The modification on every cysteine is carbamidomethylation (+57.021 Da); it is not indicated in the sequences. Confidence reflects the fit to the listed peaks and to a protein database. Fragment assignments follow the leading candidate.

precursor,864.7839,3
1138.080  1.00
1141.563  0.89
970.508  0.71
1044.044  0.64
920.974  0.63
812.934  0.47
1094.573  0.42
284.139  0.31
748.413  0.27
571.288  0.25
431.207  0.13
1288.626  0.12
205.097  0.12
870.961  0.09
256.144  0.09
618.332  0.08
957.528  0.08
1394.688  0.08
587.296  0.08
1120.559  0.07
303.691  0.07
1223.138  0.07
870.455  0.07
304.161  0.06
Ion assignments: 304.161 = y2 +ER, 957.528 = y9, 748.413 = y14 2+, 812.934 = y15 2+ +E, 870.455 = y16 2+ +D, 920.974 = y17 2+ +T, 970.508 = y18 2+ +V, 1044.044 = y19 2+ +F, 1094.573 = y20 2+ +T, 1138.080 = y21 2+ +S, 1223.138 = y23 2+ +GI, 205.097 = b2 +FG, 870.961 = y16 2+ isotope
Match: FGISTFVTDEGIRPDVLGAALEER, 99%
Precursor error: +2.6 ppm | Intensity explained: 68% | Cleavages seen: 12 of 23 | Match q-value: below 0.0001 | Protein: N5,N10-methylenetetrahydromethanopterin reductase-related protein (RAM_12710, A0A9R0NUW0) | Residues: 3-26 | Taxon: Amycolatopsis mediterranei | Neutral mass: 2591.330 Da | Order taken from the database: G11-D15, V16-E22, E23-R24
Likely interfering peptide: GVPWFPPDVDAWSVR (2+), giving 587.296 = b5, 618.332 = y5, 1141.563 = y10, 1288.626 = y11

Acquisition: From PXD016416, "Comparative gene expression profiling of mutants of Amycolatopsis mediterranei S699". Sample species: Amycolatopsis mediterranei S699. Recorded for this sample: material: cells. Digested with trypsin. Instrument for these spectra: Q Exactive.